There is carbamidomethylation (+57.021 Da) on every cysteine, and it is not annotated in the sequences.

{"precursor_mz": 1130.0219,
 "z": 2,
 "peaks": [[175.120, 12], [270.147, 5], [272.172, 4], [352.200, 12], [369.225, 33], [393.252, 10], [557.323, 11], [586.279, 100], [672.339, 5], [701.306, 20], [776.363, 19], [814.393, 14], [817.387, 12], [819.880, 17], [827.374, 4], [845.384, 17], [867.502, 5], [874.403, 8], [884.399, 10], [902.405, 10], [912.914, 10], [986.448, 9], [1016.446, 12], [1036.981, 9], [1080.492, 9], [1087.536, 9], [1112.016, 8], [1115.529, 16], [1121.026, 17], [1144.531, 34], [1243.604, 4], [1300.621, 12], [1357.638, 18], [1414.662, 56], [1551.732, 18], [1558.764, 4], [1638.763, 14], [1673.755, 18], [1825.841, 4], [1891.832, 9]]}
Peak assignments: 175.120 (y1 +R); 272.172 (y2 +P); 369.225 (y3 +P); 586.279 (y5 +GC); 701.306 (y6 +D); 814.393 (y7 +I); 1144.531 (y10 +GCI); 1243.604 (y11 +V); 1300.621 (y12 +G); 1357.638 (y13 +G); 1414.662 (y14 +G); 1551.732 (y15 +H); 776.363 (y15 2+); 1638.763 (y16 +S); 819.880 (y16 2+); 884.399 (y17 2+ +E); 912.914 (y18 2+ +G); 986.448 (y19 2+ +F); 1036.981 (y20 2+ +T); 1080.492 (y21 2+ +S); 845.384 (b8); 902.405 (b9 +G); 1016.446 (b11 +GG); 1115.529 (b12 +V); 1673.755 (b17); 352.200 (y3-NH3); 270.147 (b3-H2O); 827.374 (b8-H2O); 817.387 (a8); 1121.026 (precursor-H2O 2+)
Proposed peptide: VSTFGESHGGGVGCIIDGCPPR
Confidence in the match: 0.99
Mass error: +3.7 ppm
Matched intensity: 88%
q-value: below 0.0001
Order not fixed by the main ion series: G13-I15, G18-C19

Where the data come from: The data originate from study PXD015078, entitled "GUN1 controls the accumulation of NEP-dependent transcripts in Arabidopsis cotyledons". Species sampled: Arabidopsis thaliana. Experimental condition: strain: Col-0; genotype: wild type; material: seedlings (cotyledons); treatment: none (no lincomycin); time: 6 days after sowing; extract: soluble protein fraction. Cleavage enzyme: trypsin. Instrument = Q Exactive.